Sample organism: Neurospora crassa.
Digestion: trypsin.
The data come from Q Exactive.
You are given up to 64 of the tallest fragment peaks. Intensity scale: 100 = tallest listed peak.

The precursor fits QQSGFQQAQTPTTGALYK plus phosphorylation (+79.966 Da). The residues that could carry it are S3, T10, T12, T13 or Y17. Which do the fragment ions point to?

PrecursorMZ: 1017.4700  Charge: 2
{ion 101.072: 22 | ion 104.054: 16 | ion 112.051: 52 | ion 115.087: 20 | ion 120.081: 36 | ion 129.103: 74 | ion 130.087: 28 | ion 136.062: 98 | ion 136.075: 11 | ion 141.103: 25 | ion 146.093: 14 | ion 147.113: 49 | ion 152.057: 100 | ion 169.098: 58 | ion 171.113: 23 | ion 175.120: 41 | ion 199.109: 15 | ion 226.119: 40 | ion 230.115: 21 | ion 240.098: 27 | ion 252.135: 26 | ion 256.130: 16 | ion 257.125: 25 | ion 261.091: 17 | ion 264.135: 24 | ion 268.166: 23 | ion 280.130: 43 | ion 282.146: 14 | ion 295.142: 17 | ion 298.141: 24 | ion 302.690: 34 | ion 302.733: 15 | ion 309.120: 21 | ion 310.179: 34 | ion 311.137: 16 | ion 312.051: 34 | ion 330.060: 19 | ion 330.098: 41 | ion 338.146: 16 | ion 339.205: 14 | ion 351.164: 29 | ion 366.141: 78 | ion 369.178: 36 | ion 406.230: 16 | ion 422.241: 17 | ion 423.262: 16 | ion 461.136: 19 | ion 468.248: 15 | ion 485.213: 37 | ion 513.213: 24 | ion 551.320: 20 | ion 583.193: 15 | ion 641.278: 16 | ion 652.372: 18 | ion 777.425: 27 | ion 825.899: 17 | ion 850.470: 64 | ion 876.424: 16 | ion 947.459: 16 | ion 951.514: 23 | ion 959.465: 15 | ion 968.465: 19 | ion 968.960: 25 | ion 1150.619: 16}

ion(s): y9 at 951.514 and y11 at 1150.619 | fits: S3 | does not fit: T10. The signal assigned to y8 at 850.470, y9 at 951.514 and y11 at 1150.619 is compatible with S3 and not with T12. There is a fit between y6 at 652.372, y8 at 850.470 and y9 at 951.514 and S3, and none between y6 at 652.372, y8 at 850.470 and y9 at 951.514 and T13. It is on S3, making the peptide QQS[Phospho]GFQQAQTPTTGALYK.

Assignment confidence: 98%
Identified fragments: 147.113 y1 +K | 310.179 y2 +Y | 423.262 y3 +L | 551.320 y5 +GA | 652.372 y6 +T | 850.470 y8 +PT | 951.514 y9 +T | 1150.619 y11 +AQ | 257.125 b2 +QQ | 129.103 y1-H2O | 130.087 y1-NH3 | 406.230 y3-NH3 | 240.098 b2-NH3 | 101.072 a1 | 230.115 int TGA | 120.081 imm F | 136.075 imm Y